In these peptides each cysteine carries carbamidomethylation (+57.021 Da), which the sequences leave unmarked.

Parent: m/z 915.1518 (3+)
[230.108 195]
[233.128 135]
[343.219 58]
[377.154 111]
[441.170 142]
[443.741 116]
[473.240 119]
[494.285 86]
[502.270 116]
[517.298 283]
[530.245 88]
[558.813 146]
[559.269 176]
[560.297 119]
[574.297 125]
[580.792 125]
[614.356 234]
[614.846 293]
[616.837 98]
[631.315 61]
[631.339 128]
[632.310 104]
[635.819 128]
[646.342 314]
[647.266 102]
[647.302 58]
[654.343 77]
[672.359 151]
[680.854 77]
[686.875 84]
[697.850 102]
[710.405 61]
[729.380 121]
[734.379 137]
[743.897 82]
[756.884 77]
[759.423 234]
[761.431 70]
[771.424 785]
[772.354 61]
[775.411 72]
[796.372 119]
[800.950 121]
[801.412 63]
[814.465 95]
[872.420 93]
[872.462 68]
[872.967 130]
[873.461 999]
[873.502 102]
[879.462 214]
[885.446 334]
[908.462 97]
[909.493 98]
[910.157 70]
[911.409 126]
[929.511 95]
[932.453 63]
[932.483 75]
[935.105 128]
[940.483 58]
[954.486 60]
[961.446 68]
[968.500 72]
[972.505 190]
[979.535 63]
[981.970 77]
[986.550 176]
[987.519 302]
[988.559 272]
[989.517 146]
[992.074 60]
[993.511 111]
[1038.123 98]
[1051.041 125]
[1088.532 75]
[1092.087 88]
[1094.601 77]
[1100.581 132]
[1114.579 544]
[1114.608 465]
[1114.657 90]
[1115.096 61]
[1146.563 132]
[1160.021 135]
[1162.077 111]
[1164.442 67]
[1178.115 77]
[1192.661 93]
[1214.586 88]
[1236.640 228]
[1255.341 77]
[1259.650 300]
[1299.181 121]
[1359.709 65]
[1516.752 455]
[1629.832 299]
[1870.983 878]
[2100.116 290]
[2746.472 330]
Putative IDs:
  IKDDSLVDPYIQELQLNLEQIEK	99%
Formula: C122H199N29O42
Mass error: +0.3 ppm
Bonds covered: 15 of 22
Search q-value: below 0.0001
Annotation:
517.30	y4+
559.27	b5+
614.36	y10++
646.34	y5+
654.34	b6-H2O+
672.36	b6+
734.38	y12-NH3++
759.42	y6+
771.42	b7+
872.46	y14-NH3++
872.97	y14-NH3++ isotope
873.46	y7+
879.46	b15++
929.51	y15++
986.55	y8+
1114.61	y9+
1146.56	b10+
1178.12	b20++
1259.65	b11+
1299.18	b22++
1516.75	b13+
1629.83	b14+
1870.98	b16+

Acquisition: The sample derives from Flavobacterium johnsoniae. Protein digestion was performed with trypsin. Data acquired on timsTOF Pro.